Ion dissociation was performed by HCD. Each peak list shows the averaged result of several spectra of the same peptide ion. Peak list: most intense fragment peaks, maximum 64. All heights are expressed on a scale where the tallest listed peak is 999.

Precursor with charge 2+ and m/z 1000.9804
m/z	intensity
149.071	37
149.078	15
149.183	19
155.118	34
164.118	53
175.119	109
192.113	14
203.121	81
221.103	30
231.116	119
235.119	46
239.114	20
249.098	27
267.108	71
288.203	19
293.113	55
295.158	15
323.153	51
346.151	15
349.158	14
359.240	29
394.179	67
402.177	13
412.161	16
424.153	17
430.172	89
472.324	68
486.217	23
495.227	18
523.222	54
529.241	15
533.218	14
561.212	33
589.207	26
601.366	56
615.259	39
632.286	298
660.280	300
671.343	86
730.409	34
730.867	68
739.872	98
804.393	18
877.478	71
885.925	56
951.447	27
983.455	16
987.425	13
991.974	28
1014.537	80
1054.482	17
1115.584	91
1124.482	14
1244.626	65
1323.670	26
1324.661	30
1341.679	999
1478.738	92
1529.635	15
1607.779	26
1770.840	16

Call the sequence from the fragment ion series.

The precursor, m/z 1000.9804 with charge state 2+, has neutral mass 1999.946 Da.

y series read C-terminus first; origin at water plus a proton (19.018):
y1 175.119: +156.101 = R
y2 288.203: +113.084 = L/I
y3 359.240: +71.037 = A
y4 472.324: +113.084 = L/I
y5 601.366: +129.042 = E
y6 730.409: +129.043 = E
y7 877.478: +147.069 = F
y8 1014.537: +137.059 = H
y9 1115.584: +101.047 = T
y10 1244.626: +129.042 = E
y11 1341.679: +97.053 = P
y12 1478.738: +137.059 = H
y13 1607.779: +129.041 = E
y14 1770.840: +163.061 = Y
Taking the last y ion from MH+ leaves 230.11 = possibly M + V (order not shown)

b-ion ladder, read starting at the N-terminus, from a single proton (1.007):
b2 231.116: +230.109 = possibly E + T, or M + V (order not shown)
b3 394.179: +163.063 = Y
b4 523.222: +129.043 = E
b5 660.280: +137.058 = H
b ion 987.425: +327.145 = a gap that this step does not resolve
b ion 1124.482: +137.057 = H
b ion 1529.635: +405.153 = a gap that this step does not resolve

What the steps support is {230.109}YEHPETHFEELALR; they leave the rest open. Leu and Ile weigh the same, so both are written L.

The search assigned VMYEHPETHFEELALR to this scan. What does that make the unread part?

230.109: VM, 230.109 by calculation
Peptide mass: 1999.946 Da (calculated).

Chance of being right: 99%
Peak labels:
175.119	y1+
203.121	a2+
221.103	internal-TH-H2O
231.116	b2+
235.119	internal-HP
239.114	internal-TH
249.098	internal-EH-H2O
267.108	internal-EH
288.203	y2+
293.113	internal-YE
359.240	y3+
394.179	b3+
412.161	internal-YEH-H2O
424.153	internal-MYE
430.172	internal-YEH
472.324	y4+
495.227	a4+
523.222	b4+
561.212	internal-MYEH
601.366	y5+
632.286	a5+
660.280	b5+
671.343	y11++
730.409	y6+
730.867	y12-H2O++
739.872	y12++
804.393	y13++
877.478	y7+
885.925	y14++
951.447	y15++
987.425	b8+
991.974	precursor-H2O++
1014.537	y8+
1115.584	y9+
1124.482	b9+
1244.626	y10+
1323.670	y11-H2O+
1324.661	y11-NH3+
1341.679	y11+
1478.738	y12+
1529.635	b12+
1607.779	y13+
1770.840	y14+